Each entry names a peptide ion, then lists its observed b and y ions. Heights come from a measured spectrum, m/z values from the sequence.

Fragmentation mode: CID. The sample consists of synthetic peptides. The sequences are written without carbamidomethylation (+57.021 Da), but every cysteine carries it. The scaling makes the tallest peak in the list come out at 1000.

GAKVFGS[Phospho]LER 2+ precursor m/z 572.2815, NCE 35
BEGIN PEAKS
1015.497(20) = y8
969.444(110) = b9
887.402(420) = y7
840.402(30) = b8
788.334(630) = y6
727.317(50) = b7
641.265(220) = y5
584.244(80) = y4
560.319(300) = b6
508.252(520) = y8(2+)
503.298(420) = b5
485.226(80) = b9(2+)
444.205(90) = y7(2+)
417.246(170) = y3
364.162(20) = b7(2+)
356.229(1000) = b4
321.136(20) = y5(2+)
304.162(150) = y2
280.663(10) = b6(2+)
257.161(180) = b3
252.152(20) = b5(2+)
175.119(100) = y1
END PEAKS

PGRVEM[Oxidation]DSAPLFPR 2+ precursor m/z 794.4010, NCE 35
BEGIN PEAKS
1433.721(20) = y12
1413.683(10) = b13
1316.630(210) = b12
1277.620(30) = y11
1178.551(40) = y10
1169.562(30) = b11
1056.478(10) = b10
1049.508(150) = y9
959.425(60) = b9
902.473(50) = y8
888.388(30) = b8
801.356(310) = b7
787.446(1000) = y7
745.875(80) = y13(2+)
717.364(70) = y12(2+)
707.345(20) = b13(2+)
700.414(90) = y6
686.329(70) = b6
658.819(40) = b12(2+)
639.313(40) = y11(2+)
629.377(170) = y5
585.285(40) = b11(2+)
539.294(210) = b5
532.324(10) = y4
525.258(20) = y9(2+)
480.216(20) = b9(2+)
444.698(10) = b8(2+)
419.240(50) = y3
410.251(20) = b4
401.182(10) = b7(2+)
311.183(60) = b3
272.172(130) = y2
END PEAKS

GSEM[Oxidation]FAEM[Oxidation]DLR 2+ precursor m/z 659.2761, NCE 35
BEGIN PEAKS
1143.433(316) = b10
1044.449(184) = y8
1030.349(316) = b9
915.322(158) = b8
897.413(763) = y7
768.287(184) = b7
750.345(1000) = y6
679.308(763) = y5
639.244(290) = b6
630.765(53) = y10(2+)
587.249(263) = y9(2+)
568.207(263) = b5
550.265(553) = y4
522.728(368) = y8(2+)
421.139(79) = b4
403.230(500) = y3
288.203(342) = y2
END PEAKS

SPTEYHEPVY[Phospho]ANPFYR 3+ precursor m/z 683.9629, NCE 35
BEGIN PEAKS
1468.578(30) = b12
1354.535(30) = b11
1283.498(10) = b10
1206.534(30) = y9
1040.468(70) = b9
1010.413(250) = y7
981.925(20) = y15(2+)
941.400(20) = b8
938.385(60) = b15(2+)
933.398(650) = y14(2+)
882.875(140) = y13(2+)
856.853(30) = b14(2+)
844.347(180) = b7
818.353(280) = y12(2+)
783.319(30) = b13(2+)
767.383(300) = y6
736.822(90) = y11(2+)
734.793(610) = b12(2+)
715.305(50) = b6
696.346(280) = y5
677.771(130) = b11(2+)
668.292(220) = y10(2+)
642.253(350) = b10(2+)
603.771(350) = y9(2+)
582.303(1000) = y4
578.246(60) = b5
555.244(40) = y8(2+)
520.738(120) = b9(2+)
505.710(30) = y7(2+)
485.251(60) = y3
471.204(60) = b8(2+)
422.677(30) = b7(2+)
415.182(40) = b4
384.195(10) = y6(2+)
358.156(10) = b6(2+)
348.677(30) = y5(2+)
338.182(60) = y2
291.655(140) = y4(2+)
286.140(20) = b3
END PEAKS

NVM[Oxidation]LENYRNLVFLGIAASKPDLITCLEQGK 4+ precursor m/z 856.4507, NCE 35
BEGIN PEAKS
1509.752(20) = b12
1481.780(20) = b26(2+)
1475.279(10) = y26(2+)
1362.683(80) = b11
1353.736(40) = y24(2+)
1345.223(70) = b24(2+)
1294.699(190) = b23(2+)
1273.646(100) = y11
1263.615(40) = b10
1238.157(140) = b22(2+)
1194.154(50) = y22(2+)
1181.615(140) = b21(2+)
1176.593(30) = y10
1150.531(60) = b9
1137.132(100) = y21(2+)
1103.584(60) = y29(3+)
1092.897(170) = b29(3+)
1080.590(150) = y20(2+)
1075.575(180) = b19(2+)
1073.890(40) = b28(3+)
1070.561(130) = y28(3+)
1061.566(200) = y9
1036.488(60) = b8
1031.056(450) = y19(2+)
1021.550(70) = y27(3+)
1011.527(310) = b18(2+)
983.855(140) = y26(3+)
968.011(160) = b17(2+)
957.522(210) = y18(2+)
950.494(150) = b25(3+)
948.482(110) = y8
940.841(180) = y25(3+)
932.493(320) = b16(2+)
900.980(910) = y17(2+)
896.974(220) = b15(2+)
880.387(50) = b7
872.469(100) = y16(2+)
863.468(70) = b23(3+)
848.472(340) = y23(3+)
840.432(660) = b14(2+)
835.398(1000) = y7
815.927(670) = y15(2+)
811.922(330) = b13(2+)
796.438(200) = y22(3+)
788.079(190) = b21(3+)
780.409(840) = y14(2+)
758.424(120) = y21(3+)
755.380(400) = b12(2+)
749.737(160) = b20(3+)
744.890(240) = y13(2+)
734.350(190) = y6
720.729(120) = y20(3+)
717.324(150) = b6
701.374(320) = y12(2+)
687.706(40) = y19(3+)
681.845(260) = b11(2+)
638.684(120) = y18(3+)
637.326(120) = y11(2+)
632.311(180) = b10(2+)
603.281(60) = b5
600.989(60) = y17(3+)
588.800(50) = y10(2+)
581.982(60) = y16(3+)
575.769(60) = b9(2+)
574.320(130) = y5
544.287(30) = y15(3+)
520.608(20) = y14(3+)
518.748(40) = b8(2+)
474.238(50) = b4
467.918(40) = y12(3+)
461.235(70) = y4
418.203(70) = y7(2+)
367.679(30) = y6(2+)
361.154(40) = b3
332.193(30) = y3
END PEAKS

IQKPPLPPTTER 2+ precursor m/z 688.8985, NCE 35
BEGIN PEAKS
1202.678(10) = b11
1135.647(50) = y10
1007.552(1000) = y9
910.499(90) = y8
700.362(170) = y6
677.434(80) = b6
568.327(250) = y10(2+)
504.280(360) = y9(2+)
467.298(10) = b4
436.274(40) = b8(2+)
370.245(30) = b3
242.150(110) = b2
END PEAKS

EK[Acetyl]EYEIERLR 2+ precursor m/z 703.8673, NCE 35
BEGIN PEAKS
1232.616(230) = b9
1119.532(110) = b8
1107.579(50) = y8
978.537(90) = y7
963.431(50) = b7
834.388(40) = b6
815.473(50) = y6
721.304(30) = b5
686.431(400) = y5
639.346(1000) = y9(2+)
616.812(10) = b9(2+)
592.261(30) = b4
573.347(50) = y4
560.269(10) = b8(2+)
554.293(100) = y8(2+)
489.772(610) = y7(2+)
444.304(320) = y3
429.198(80) = b3
417.698(20) = b6(2+)
408.240(20) = y6(2+)
343.719(80) = y5(2+)
300.155(70) = b2
288.203(130) = y2
END PEAKS

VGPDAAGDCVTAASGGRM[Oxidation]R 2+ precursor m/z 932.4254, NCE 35
BEGIN PEAKS
1181.551(231) = y11
748.341(1000) = y15(2+)
683.299(231) = b8
592.298(77) = y5
591.279(385) = y11(2+)
END PEAKS

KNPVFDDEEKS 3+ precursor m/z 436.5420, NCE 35
BEGIN PEAKS
1074.474(38) = b9
869.352(115) = y7
816.389(38) = b7
722.284(308) = y6
701.362(154) = b6
607.257(385) = y5
601.788(1000) = b10(2+)
590.262(154) = y10(2+)
586.335(385) = b5
537.741(423) = b9(2+)
533.240(115) = y9(2+)
492.230(231) = y4
473.219(423) = b8(2+)
439.266(115) = b4
408.698(461) = b7(2+)
363.187(423) = y3
361.646(539) = y6(2+)
351.184(269) = b6(2+)
340.198(77) = b3
304.132(269) = y5(2+)
293.671(269) = b5(2+)
246.619(38) = y4(2+)
243.145(115) = b2
234.145(77) = y2
220.137(115) = b4(2+)
END PEAKS

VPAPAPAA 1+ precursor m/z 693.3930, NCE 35
BEGIN PEAKS
604.345(380) = b7
594.325(210) = y7
533.308(70) = b6
497.272(180) = y6
436.255(790) = b5
426.235(1000) = y5
365.218(50) = b4
329.182(60) = y4
268.166(80) = b3
258.145(630) = y3
END PEAKS

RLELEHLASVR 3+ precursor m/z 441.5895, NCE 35
BEGIN PEAKS
778.421(130) = b6
682.399(40) = y6
641.362(420) = b5
583.830(20) = y10(2+)
545.341(500) = y5
527.288(10) = y9(2+)
525.291(20) = b9(2+)
512.319(60) = b4
481.775(90) = b8(2+)
462.767(40) = y8(2+)
446.256(30) = b7(2+)
432.257(780) = y4
399.235(50) = b3
389.714(1000) = b6(2+)
361.219(140) = y3
341.703(220) = y6(2+)
273.174(10) = y5(2+)
175.119(30) = y1
END PEAKS